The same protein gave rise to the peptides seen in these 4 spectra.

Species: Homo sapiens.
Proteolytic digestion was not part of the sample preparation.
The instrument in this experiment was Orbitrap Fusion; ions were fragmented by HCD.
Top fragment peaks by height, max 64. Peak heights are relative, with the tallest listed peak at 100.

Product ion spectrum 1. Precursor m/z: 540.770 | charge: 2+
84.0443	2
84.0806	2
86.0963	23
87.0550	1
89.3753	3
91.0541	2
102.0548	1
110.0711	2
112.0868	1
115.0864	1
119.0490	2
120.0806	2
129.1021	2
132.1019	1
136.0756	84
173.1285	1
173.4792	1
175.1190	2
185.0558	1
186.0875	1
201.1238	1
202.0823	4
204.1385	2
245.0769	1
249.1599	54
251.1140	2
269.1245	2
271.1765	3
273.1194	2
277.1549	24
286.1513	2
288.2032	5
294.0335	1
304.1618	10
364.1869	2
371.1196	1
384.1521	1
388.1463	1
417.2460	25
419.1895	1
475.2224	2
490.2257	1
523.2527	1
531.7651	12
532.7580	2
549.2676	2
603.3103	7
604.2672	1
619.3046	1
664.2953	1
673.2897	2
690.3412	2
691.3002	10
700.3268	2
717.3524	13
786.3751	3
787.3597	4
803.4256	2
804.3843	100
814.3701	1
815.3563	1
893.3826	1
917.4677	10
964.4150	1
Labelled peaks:
y1 +L: 132.1019
y2 +R: 288.2032
y3 +E: 417.2460
y5 +AD: 603.3103
y6 +N: 717.3524
y7 +S: 804.3843
y8 +L: 917.4677
b2 +YL: 277.1549
b3 +S: 364.1869
b5 +NA: 549.2676
b6 +D: 664.2953
b8(2+) +ER: 475.2224
y2-NH3: 271.1765
y6-NH3: 700.3268
y7-H2O: 786.3751
y7-NH3: 787.3597
a2: 249.1599
prec-H2O(2+): 531.7651
int LS-CO: 173.1285
int NA: 186.0875
int LS: 201.1238
int SN: 202.0823
int DE: 245.0769
int SNA: 273.1194
int ER: 286.1513
int SNAD: 388.1463
imm. E-H2O: 84.0443
imm. L/I: 86.0963
imm. N: 87.0550
imm. E: 102.0548
imm. R-NH3: 112.0868
imm. Y: 136.0756
Possible peptides:
  YLSNADERL [99%]

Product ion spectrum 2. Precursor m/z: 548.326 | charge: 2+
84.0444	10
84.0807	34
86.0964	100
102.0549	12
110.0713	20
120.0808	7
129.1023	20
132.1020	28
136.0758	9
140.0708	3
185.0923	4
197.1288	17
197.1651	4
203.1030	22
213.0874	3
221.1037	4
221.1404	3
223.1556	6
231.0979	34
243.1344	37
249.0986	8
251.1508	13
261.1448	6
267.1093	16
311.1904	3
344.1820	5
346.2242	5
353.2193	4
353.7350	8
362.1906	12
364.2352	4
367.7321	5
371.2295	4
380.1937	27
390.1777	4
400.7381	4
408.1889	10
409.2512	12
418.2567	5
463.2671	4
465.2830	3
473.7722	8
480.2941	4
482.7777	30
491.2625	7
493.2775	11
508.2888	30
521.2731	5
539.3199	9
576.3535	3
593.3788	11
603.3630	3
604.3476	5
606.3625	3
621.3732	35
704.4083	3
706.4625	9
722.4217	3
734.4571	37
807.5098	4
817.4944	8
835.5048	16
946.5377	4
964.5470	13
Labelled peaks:
y1 +L: 132.1020
y2 +E: 261.1448
y3 +T: 362.1906
b3 +KLE: 371.2295
b4 +H: 508.2888
b5 +L: 621.3732
b5(2+): 311.1904
b6 +I: 734.4571
b6(2+): 367.7321
b7 +T: 835.5048
b7(2+): 418.2567
b8 +E: 964.5470
b8(2+): 482.7777
y2-H2O: 243.1344
y3-H2O: 344.1820
b3-H2O: 353.2193
b4-NH3: 491.2625
b5-H2O: 603.3630
b5-NH3: 604.3476
b7-H2O: 817.4944
b7-H2O(2+): 409.2512
b8-H2O: 946.5377
b8-H2O(2+): 473.7722
a4: 480.2941
a5: 593.3788
a6: 706.4625
a7: 807.5098
prec-H2O(2+): 539.3199
int TE-CO: 203.1030
int TE-H2O: 213.0874
int HL-CO: 223.1556
int TE: 231.0979
int EH-H2O: 249.0986
int HL: 251.1508
int EH: 267.1093
int HLI: 364.2352
int LEH: 380.1937
int HLIT: 465.2830
int LEHL: 493.2775
imm. E-H2O: 84.0444
imm. K-NH3: 84.0807
imm. L/I: 86.0964
imm. E: 102.0549
imm. H: 110.0713
Possible peptides:
  KLEHLITEL [99%]

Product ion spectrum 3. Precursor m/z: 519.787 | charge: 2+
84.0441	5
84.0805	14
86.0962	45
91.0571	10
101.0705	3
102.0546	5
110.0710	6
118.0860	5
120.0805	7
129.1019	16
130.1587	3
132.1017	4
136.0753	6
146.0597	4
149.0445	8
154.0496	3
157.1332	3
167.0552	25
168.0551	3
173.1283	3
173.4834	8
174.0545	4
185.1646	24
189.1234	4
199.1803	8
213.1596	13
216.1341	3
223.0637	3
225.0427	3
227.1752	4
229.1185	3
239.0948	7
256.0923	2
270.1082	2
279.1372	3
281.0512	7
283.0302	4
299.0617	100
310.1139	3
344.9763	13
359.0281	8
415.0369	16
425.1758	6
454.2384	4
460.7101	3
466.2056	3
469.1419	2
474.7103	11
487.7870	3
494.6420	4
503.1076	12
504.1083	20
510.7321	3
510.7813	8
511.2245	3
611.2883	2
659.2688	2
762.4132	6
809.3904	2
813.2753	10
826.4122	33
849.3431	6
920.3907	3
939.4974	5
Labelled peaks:
y1 +L: 132.1017
y2 +M(+15.99): 279.1372
y5 +FGQ: 611.2883
y7 +SK: 826.4122
y8 +L: 939.4974
b2 +VL: 213.1596
b8(2+): 454.2384
y7-CH4SO: 762.4132
y7-NH3: 809.3904
a2: 185.1646
prec-CH4SO(2+): 487.7870
prec-H2O(2+): 510.7813
imm. Q-NH3: 84.0441
imm. K-NH3: 84.0805
imm. L/I: 86.0962
imm. Q: 101.0705
imm. F: 120.0805
Possible peptides:
  VLSKFGQM(+15.99)L [99%]

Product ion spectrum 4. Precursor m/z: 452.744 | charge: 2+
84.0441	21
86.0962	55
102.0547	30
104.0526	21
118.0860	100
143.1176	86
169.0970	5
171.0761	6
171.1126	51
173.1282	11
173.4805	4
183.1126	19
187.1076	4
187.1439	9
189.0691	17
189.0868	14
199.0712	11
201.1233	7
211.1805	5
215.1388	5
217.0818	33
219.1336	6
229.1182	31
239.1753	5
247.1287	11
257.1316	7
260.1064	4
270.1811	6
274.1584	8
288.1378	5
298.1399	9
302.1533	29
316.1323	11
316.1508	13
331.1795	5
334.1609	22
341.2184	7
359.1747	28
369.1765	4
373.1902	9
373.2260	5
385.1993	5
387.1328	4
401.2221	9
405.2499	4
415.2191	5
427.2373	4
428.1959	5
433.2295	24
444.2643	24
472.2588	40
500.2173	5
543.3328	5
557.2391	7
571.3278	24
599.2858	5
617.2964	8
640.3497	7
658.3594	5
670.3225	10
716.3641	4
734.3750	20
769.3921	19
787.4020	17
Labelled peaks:
y1 +V: 118.0860
y2 +E: 247.1287
y3 +S: 334.1609
y4 +V: 433.2295
y7 +MGI: 734.3750
b2 +AV: 171.1126
b3 +M: 302.1533
b4 +G: 359.1747
b5 +I: 472.2588
b6 +V: 571.3278
b7 +S: 658.3594
b8 +E: 787.4020
y2-H2O: 229.1182
y3-H2O: 316.1508
y4-H2O: 415.2191
y7-H2O: 716.3641
b7-H2O: 640.3497
b8-H2O: 769.3921
a2: 143.1176
a3: 274.1584
a4: 331.1795
a5: 444.2643
a6: 543.3328
int VS-H2O: 169.0970
int VS: 187.1076
int MG: 189.0691
int SE-CO: 189.0868
int SE-H2O: 199.0712
int SE: 217.0818
int GIV: 270.1811
int VMG: 288.1378
int VMGI: 401.2221
imm. E-H2O: 84.0441
imm. L/I: 86.0962
imm. E: 102.0547
imm. M: 104.0526
Possible peptides:
  AVMGIVSEV [99%]

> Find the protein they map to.
Cytoplasmic dynein 1 heavy chain 1 (DYNC1H1, Q14204).